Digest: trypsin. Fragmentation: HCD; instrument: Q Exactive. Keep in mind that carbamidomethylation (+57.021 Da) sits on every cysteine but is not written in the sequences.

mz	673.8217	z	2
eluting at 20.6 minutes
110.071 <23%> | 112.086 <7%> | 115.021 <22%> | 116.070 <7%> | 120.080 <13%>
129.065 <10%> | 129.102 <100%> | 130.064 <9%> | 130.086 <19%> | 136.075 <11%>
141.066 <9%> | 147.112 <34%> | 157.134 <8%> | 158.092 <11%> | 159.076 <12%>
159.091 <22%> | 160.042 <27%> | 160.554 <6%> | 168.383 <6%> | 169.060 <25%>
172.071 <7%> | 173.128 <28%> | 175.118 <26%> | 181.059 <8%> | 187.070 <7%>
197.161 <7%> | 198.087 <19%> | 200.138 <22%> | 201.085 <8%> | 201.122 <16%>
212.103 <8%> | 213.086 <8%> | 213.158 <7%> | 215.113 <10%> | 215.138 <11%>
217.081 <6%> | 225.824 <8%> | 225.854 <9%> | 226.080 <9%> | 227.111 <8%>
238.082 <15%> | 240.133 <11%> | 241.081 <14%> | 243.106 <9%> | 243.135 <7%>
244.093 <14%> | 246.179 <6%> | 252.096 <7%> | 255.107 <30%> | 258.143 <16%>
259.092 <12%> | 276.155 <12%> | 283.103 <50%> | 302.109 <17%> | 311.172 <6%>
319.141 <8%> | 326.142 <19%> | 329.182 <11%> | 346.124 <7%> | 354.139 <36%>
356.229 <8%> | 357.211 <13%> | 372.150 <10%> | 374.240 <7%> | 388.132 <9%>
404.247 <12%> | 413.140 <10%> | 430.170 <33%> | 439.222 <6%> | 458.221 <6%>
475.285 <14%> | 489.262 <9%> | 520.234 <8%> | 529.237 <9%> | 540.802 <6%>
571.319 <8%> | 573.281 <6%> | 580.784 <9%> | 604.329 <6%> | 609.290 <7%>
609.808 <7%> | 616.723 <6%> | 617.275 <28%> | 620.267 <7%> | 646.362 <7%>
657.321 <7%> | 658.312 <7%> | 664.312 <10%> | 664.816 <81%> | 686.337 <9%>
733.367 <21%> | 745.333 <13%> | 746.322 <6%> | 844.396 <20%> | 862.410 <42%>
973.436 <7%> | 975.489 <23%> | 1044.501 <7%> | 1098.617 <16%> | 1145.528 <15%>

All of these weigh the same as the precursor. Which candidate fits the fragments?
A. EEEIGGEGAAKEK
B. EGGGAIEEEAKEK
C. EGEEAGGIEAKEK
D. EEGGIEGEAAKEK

B
Matched b and y fragment ions: 6 for A, 12 for B, 7 for C and 5 for D.

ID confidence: firm
Fragment assignments:
147.112,y1
276.155,y2
404.247,y3
475.285,y4
604.329,y5
733.367,y6
862.410,y7
975.489,y8
580.784,y11(2+)
609.290,y12(2+)
187.070,b2
244.093,b3
372.150,b5
129.102,y1-H2O
130.086,y1-NH3
258.143,y2-H2O
844.396,y7-H2O
169.060,b2-H2O
226.080,b3-H2O
283.103,b4-H2O
354.139,b5-H2O
159.076,a2
664.816,precursor-H2O(2+)
172.071,int GGG
243.106,int GGGA
311.172,int EAK-H2O
329.182,int EAK
388.132,int EEE
458.221,int EEAK